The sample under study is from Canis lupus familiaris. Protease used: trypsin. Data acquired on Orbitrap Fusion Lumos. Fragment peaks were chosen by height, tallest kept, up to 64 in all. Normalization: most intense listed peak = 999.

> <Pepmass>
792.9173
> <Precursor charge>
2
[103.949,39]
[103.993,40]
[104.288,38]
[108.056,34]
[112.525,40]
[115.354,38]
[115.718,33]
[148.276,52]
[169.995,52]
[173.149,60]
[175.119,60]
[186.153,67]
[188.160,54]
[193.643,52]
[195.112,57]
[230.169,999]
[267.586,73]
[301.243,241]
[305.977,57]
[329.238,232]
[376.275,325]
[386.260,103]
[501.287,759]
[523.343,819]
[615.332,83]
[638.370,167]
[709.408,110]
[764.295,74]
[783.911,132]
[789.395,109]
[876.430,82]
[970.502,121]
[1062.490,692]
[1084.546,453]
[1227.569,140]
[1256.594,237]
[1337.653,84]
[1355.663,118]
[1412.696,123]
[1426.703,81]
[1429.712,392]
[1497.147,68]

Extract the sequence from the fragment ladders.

Precursor at m/z 792.9173 and 2+, hence neutral mass 1583.820 Da.

Starting from water plus a proton (19.018), the y series reads from the C-terminus:
y1 376.275: +357.257 = K(+229.16)
y2 523.343: +147.068 = F
y3 638.370: +115.027 = D
y4 709.408: +71.038 = A
y 970.502: +261.094 = perhaps F + N, or M(+15.99) + N (order unknown)
y 1084.546: +114.044 = a mass that would fit N, or G + G
y 1256.594: +172.048 = perhaps D + G (order unknown)
Intact peptide (MH+) less the final y ion: 328.23 = V with the terminal +229.16

Starting from a proton (1.007), the b series reads from the N-terminus:
b1 329.238: +328.231 = V with the terminal +229.16
b2 386.260: +57.022 = G
b3 501.287: +115.027 = D
b 615.332: +114.045 = a mass that would fit N, or G + G
b 789.395: +174.063 = perhaps A + C, or S + S (order unknown)
b 876.430: +87.035 = S
b 1062.490: +186.060 = perhaps W, or A + D, or E + G (order unknown)
Taking water and the last b ion from MH+ leaves 504.33 = perhaps F + K(+229.16) (order unknown)

Combined: [TMT6plex]-VGD(114.045 Da)(174.063 Da)SADFK[TMT6plex]. These steps give only the mass of each gap.

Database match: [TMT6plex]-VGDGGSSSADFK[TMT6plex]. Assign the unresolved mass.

The gap of 114.045 is GG, calculated 114.043.
The gap of 174.063 is SS, calculated 174.064.
Its calculated mass is 1583.820 Da, and the precursor gives 1583.820.

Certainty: 0.99
Interpreted peaks: 230.169 -> tag ion | 301.243 -> a1+ | 329.238 -> b1+ | 376.275 -> y1+ | 386.260 -> b2+ | 501.287 -> b3+ | 523.343 -> y2+ | 615.332 -> b5+ | 638.370 -> y3+ | 709.408 -> y4+ | 783.911 -> p-H2O++ | 789.395 -> b7+ | 876.430 -> b8+ | 970.502 -> y7+ | 1062.490 -> b10+ | 1084.546 -> y9+ | 1256.594 -> y11+